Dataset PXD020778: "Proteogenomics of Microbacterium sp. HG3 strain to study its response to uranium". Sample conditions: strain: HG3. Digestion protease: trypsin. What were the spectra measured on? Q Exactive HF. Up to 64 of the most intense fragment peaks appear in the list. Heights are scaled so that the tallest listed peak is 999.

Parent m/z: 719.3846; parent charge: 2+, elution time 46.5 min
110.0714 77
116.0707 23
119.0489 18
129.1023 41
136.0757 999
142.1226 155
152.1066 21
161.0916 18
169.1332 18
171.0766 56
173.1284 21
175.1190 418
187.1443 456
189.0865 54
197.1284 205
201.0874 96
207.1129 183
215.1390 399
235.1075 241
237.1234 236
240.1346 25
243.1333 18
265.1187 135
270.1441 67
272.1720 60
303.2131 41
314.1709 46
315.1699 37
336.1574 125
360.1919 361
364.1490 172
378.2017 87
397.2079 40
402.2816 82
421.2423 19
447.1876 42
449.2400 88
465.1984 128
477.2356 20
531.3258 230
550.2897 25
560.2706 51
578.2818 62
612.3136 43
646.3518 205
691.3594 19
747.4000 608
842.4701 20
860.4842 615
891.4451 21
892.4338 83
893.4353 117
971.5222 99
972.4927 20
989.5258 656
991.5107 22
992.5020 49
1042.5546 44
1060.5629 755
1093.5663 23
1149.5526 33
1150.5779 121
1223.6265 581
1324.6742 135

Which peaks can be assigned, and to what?
imm(Y)	136.08
y9+	1060.56
y8+	989.53
y7+	860.48
y6+	747.40
y10+	1223.63
a2+	187.14
y1+	175.12
b2+	215.14
b3-H2O+	360.19
int(YA)	235.11
int(TY-CO)	237.12
y4+	531.33
b2-H2O+	197.13
y5+	646.35
int(YA-CO)	207.11
int(YAE)	364.15
int(TY)	265.12
y11+	1324.67
int(TYAE)	465.20
int(TYA)	336.16
y8-H2O+	971.52
int(AE)	201.09
b4+	449.24
b3+	378.20
y3+	402.28
b5+	578.28
b5-H2O+	560.27
int(AEL)	314.17
y9-H2O+	1042.55
y10++	612.31
y2+	303.21
a5+	550.29
y7-H2O+	842.47
int(YAEL)	477.24
y8-NH3+	972.49
b6+	691.36
a4+	421.24
int(EL)	243.13

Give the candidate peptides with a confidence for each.
1. ITYAELTDEVKR (99%)

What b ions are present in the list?
b2, b3, b4, b5 and b6.

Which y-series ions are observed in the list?
y1, y2, y3, y4, y5, y6, y7, y8, y9, y10 and y11.

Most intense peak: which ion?
For m/z 136.0757, the assignment is imm(Y): the immonium ion of tyrosine.

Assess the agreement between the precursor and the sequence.
The calculated m/z equals 719.3828; accordingly, the error equals +2.5 ppm.